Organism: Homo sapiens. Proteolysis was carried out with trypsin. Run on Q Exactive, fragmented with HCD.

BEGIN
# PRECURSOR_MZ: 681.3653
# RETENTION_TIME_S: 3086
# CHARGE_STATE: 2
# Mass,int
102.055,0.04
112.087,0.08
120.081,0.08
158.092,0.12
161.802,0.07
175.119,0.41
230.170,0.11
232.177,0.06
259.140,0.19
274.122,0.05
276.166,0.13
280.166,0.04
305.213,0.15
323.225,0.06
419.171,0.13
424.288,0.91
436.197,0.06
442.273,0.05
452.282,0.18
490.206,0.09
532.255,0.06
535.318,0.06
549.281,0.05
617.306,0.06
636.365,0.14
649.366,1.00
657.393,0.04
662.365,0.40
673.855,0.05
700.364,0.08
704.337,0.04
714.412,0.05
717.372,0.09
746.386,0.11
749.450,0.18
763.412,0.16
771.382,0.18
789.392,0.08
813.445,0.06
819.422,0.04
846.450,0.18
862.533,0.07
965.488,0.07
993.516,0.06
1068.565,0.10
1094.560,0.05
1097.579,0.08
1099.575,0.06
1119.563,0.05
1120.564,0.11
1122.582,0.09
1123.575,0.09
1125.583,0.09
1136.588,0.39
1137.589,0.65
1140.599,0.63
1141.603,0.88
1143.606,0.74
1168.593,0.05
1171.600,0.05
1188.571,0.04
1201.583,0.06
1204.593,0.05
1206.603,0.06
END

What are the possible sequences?
(+304.21)-FM(+15.99)TILC(+57.02)TR
Posterior probability: 0.99

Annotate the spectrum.
immonium R-NH3 = 112.087; immonium F = 120.081; y1-NH3 = 158.092; y1 = 175.119; y2-NH3 = 259.140; y2 = 276.166; intact tag = 305.213; y3-NH3 = 419.171; a1 = 424.288; y3 = 436.197; b1 = 452.282; y4-NH3 = 532.255; b2-CH4SO = 535.318; y4 = 549.281; b3-CH4SO = 636.365; p-CH4SO^2+ = 649.366; y5 = 662.365; b3 = 700.364; y6-NH3 = 746.386; b4-CH4SO = 749.450; y6 = 763.412; b4 = 813.445; y7-CH4SO = 846.450; b5-CH4SO = 862.533

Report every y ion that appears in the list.
y1, y2, y3, y4, y5 and y6.